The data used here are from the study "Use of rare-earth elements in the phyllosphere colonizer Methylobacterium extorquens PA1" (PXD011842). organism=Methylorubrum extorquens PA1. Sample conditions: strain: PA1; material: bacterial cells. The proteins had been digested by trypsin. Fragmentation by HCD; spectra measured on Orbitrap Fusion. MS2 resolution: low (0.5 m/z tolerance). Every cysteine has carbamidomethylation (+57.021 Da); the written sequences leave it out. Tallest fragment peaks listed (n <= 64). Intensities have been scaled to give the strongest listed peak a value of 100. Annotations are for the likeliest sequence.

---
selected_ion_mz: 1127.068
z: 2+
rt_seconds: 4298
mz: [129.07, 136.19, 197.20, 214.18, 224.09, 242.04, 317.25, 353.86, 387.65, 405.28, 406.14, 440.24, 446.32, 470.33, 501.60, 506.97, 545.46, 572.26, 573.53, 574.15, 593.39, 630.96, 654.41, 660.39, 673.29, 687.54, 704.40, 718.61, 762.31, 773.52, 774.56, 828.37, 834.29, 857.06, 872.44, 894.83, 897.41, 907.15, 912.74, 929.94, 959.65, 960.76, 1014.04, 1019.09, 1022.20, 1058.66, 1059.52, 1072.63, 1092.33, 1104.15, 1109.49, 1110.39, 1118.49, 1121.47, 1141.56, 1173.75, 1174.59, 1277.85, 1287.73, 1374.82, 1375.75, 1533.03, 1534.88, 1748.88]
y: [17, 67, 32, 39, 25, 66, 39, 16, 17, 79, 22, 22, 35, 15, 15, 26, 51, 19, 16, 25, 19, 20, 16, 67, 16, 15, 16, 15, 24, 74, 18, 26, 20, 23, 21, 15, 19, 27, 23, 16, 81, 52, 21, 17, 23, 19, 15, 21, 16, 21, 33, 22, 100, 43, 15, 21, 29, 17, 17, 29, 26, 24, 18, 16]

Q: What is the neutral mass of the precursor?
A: Evaluating 2 × (m/z − 1.00728) gives 2252.121 Da.

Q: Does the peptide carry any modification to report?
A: No, none.

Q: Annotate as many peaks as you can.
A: 317.25 (y3); 446.32 (y4); 545.46 (y5); 660.39 (y6); 773.52 (y7); 872.44 (y8); 959.65 (y9); 1058.66 (y10); 1173.75 (y11); 1287.73 (y12); 1374.82 (y13); 242.04 (b2); 405.28 (b3); 704.40 (b6-NH3); 214.18 (a2); 1118.49 (parent-H2O^2+); 136.19 (imm Y); 406.14 (b3 isotope); 774.56 (y7 isotope); 960.76 (y9 isotope); 1059.52 (y10 isotope); 1375.75 (y13 isotope)

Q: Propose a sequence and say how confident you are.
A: QLYTTNGTSNDVSVIDVEGLK - near certain

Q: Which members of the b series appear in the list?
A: b2 and b3.